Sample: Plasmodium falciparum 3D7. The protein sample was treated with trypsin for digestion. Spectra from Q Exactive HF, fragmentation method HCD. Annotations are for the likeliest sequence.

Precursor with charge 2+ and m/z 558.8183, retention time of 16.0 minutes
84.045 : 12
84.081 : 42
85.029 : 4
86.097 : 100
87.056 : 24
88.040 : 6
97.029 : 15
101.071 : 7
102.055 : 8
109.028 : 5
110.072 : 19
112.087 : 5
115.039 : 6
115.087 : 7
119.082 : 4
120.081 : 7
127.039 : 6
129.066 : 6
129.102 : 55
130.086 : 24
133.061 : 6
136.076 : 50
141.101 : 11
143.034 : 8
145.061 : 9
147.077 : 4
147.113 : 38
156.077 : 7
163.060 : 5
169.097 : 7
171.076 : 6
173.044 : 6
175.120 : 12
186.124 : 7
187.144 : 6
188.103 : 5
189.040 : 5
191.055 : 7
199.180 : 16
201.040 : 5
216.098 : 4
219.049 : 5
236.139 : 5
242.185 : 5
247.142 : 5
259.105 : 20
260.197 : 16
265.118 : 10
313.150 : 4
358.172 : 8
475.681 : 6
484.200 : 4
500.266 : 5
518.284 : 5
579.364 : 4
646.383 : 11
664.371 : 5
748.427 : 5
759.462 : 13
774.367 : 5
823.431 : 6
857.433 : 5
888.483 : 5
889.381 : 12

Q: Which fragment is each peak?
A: 147.113 (y1), 260.197 (y2), 518.284 (y4), 646.383 (y5), 759.462 (y6), 145.061 (b2), 259.105 (b3), 358.172 (b4), 857.433 (b8), 129.102 (y1-H2O), 130.086 (y1-NH3), 242.185 (y2-H2O), 500.266 (y4-H2O), 84.045 (E-H2O immonium), 84.081 (K-NH3 immonium), 86.097 (L/I immonium), 87.056 (N immonium), 102.055 (E immonium)

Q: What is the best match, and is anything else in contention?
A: SGNVLKEEIK
Probability correct: 0.99

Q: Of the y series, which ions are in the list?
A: y1, y2, y4, y5 and y6.

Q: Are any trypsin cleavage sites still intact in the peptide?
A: 1, after K6.

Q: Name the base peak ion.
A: m/z 86.097 is assigned as L/I immonium, that is, the immonium ion of leucine or isoleucine.